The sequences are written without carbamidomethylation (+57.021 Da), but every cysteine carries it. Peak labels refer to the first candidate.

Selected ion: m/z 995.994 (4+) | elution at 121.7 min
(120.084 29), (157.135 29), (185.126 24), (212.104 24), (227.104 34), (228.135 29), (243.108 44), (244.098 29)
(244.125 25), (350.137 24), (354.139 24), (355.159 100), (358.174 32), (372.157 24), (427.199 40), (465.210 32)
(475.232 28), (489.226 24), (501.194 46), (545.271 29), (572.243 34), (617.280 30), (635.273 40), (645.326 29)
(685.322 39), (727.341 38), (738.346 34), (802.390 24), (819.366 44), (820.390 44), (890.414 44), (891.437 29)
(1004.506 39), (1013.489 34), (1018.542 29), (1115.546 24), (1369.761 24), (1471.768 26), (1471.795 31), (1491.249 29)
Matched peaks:
* 243.108 = y2+
* 372.157 = y3+
* 501.194 = y4+
* 685.322 = y6+
* 1013.489 = y9+
* 185.126 = b2+
* 890.414 = b9+
* 354.139 = y3-H2O+
* 157.135 = a2+
* 228.135 = internal LGG
* 350.137 = internal GEY
* 355.159 = internal PEQ
* 120.084 = immonium F
First choice: AILGGEYDALPEQAFYM[Oxidation]VGTIEEVVQKAEKLAEEHS - 60%; else anything else - 40%

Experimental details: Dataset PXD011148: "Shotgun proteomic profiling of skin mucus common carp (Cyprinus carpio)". Sample origin: Cyprinus carpio. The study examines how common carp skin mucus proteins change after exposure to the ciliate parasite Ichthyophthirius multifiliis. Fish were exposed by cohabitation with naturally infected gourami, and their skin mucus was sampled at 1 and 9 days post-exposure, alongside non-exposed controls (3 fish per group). Proteins were proteolysed with trypsin. MS instrument: TripleTOF 5600.